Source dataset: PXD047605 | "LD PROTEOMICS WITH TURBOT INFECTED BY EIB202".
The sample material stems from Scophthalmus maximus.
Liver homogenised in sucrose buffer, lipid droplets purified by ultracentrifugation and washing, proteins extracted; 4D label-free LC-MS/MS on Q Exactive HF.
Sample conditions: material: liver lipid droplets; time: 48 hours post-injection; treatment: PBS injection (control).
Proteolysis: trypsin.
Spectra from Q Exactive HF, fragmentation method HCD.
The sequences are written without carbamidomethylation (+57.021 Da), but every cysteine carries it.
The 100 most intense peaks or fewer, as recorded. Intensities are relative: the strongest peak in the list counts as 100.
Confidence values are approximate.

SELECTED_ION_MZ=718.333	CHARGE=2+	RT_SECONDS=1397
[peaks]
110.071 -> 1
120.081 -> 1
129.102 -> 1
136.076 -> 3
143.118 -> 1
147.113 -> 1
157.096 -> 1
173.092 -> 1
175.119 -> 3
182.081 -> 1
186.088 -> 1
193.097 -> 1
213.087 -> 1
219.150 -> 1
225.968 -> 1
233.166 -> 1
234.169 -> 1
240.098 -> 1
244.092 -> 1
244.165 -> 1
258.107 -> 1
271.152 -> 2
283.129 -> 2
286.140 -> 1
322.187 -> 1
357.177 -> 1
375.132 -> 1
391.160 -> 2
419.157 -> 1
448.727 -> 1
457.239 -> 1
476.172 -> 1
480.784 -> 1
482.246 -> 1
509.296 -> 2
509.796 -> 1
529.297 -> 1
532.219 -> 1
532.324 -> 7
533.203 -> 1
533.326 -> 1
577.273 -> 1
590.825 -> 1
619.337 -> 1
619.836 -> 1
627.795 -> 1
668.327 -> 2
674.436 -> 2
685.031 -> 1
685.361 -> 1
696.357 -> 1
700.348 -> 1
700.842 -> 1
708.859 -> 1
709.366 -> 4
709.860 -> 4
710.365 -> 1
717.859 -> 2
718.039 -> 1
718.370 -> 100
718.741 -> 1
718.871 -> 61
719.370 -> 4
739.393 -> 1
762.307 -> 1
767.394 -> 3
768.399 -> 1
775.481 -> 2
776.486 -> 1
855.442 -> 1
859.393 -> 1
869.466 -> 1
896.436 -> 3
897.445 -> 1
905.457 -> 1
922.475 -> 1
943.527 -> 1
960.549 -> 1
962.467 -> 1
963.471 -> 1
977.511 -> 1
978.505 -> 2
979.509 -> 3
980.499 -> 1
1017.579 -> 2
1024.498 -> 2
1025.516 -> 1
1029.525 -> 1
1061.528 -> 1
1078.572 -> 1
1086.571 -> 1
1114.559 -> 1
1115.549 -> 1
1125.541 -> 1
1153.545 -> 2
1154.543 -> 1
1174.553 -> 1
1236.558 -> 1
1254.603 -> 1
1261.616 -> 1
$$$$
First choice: NEMVGASMSPVGEK - highly likely, 90%
Mods: none | Calculated mass: 1434.6483 Da | Measured neutral mass: 1434.651 Da
Fragment annotation: 129.102 [y1-H2O] | 147.113 [y1] | 244.092 [b2] | 375.132 [b3] | 529.297 [y5] | 962.467 [y10] | 963.471 [y10 M+1] | 1061.528 [y11] | 1174.553 [y12-H2O]